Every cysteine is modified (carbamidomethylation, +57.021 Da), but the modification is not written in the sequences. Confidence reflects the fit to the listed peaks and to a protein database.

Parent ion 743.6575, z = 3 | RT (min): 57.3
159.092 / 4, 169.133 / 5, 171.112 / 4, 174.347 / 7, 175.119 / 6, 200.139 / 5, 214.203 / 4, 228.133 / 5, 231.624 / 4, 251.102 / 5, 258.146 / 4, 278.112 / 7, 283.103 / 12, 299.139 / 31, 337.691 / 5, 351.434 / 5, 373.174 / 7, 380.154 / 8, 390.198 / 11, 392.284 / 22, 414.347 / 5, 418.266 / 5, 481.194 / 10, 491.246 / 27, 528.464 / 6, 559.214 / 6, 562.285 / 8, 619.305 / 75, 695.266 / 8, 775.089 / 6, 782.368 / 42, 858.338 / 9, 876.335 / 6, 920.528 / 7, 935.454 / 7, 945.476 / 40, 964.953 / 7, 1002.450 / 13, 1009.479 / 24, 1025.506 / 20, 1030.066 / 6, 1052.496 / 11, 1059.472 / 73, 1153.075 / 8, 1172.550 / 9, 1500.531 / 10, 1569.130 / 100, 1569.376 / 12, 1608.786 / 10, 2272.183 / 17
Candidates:
1) YYTTDYSYIGGYYGATNEK: probable
Modifications: none | Formula: C103H137N21O35 | Mass error: -3.6 ppm | Bond coverage: 8 of 18 | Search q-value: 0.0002
Fragment assignments:
m/z 171.112: internal IG
m/z 228.133: internal IGG
m/z 251.102: internal YS
m/z 258.146: y2-H2O
m/z 278.112: internal GGY
m/z 299.139: a2
m/z 373.174: y3-NH3
m/z 390.198: y3
m/z 481.194: internal YTTD
m/z 491.246: y4
m/z 562.285: y5
m/z 619.305: y6
m/z 782.368: y7
m/z 876.335: b7-H2O
m/z 1002.450: y9
m/z 1059.472: y10
m/z 1172.550: y11

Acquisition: Taxon: Schistosoma mansoni. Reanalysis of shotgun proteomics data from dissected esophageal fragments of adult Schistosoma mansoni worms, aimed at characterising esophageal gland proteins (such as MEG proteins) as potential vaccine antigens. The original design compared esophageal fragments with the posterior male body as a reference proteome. Sample details: material: esophageal fragment of adult worm; time: adult, 45 days after mouse infection. Proteolysis was carried out with trypsin. For these measurements the instrument was Q Exactive HF.